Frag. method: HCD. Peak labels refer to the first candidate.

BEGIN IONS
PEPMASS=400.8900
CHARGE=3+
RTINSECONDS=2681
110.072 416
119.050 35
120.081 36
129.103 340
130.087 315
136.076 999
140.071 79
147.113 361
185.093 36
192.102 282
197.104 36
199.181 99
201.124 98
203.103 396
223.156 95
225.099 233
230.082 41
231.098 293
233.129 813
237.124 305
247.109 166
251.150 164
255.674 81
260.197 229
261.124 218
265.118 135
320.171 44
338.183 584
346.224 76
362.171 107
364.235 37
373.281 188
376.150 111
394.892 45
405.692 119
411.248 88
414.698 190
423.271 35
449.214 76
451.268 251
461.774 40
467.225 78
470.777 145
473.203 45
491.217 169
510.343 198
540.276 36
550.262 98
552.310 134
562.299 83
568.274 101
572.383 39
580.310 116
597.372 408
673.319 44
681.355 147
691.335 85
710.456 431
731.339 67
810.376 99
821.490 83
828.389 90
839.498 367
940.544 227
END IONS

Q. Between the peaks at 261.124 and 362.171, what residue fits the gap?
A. The interval measures 101.047 and matches threonine (T), residue mass 101.048.

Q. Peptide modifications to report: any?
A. Modifications to report: none.

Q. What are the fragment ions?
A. 147.113 is y1; 260.197 is y2; 373.281 is y3; 510.343 is y4; 255.674 is y4(2+); 597.372 is y5; 710.456 is y6; 839.498 is y7; 940.544 is y8; 470.777 is y8(2+); 552.310 is y9(2+); 261.124 is b2; 362.171 is b3; 491.217 is b4; 691.335 is b6; 828.389 is b7; 414.698 is b7(2+); 129.103 is y1-H2O; 130.087 is y1-NH3; 821.490 is y7-H2O; 411.248 is y7-H2O(2+); 461.774 is y8-H2O(2+); 473.203 is b4-H2O; 673.319 is b6-H2O; 810.376 is b7-H2O; 405.692 is b7-H2O(2+); 233.129 is a2; 394.892 is precursor-H2O(3+); 197.104 is internal SH-CO; 201.124 is internal LS; 203.103 is internal TE-CO; 223.156 is internal HI-CO; 225.099 is internal SH; 231.098 is internal TE; 237.124 is internal YT-CO; 247.109 is internal YT-H2O; 251.150 is internal HI; 265.118 is internal YT; 320.171 is internal LSH-H2O; 338.183 is internal LSH; 364.235 is internal HII; 451.268 is internal LSHI; 467.225 is internal ELSH; 110.072 is Imm-H; 136.076 is Imm-Y

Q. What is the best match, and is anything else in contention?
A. PYTELSHIIK [0.90]

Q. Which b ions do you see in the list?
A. b2, b3, b4, b6 and b7.

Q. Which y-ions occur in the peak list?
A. y1, y2, y3, y4, y5, y6, y7, y8 and y9.

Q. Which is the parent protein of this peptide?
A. Histone acetyltransferase KAT2A (KAT2A, Q92830), residues 660 to 669.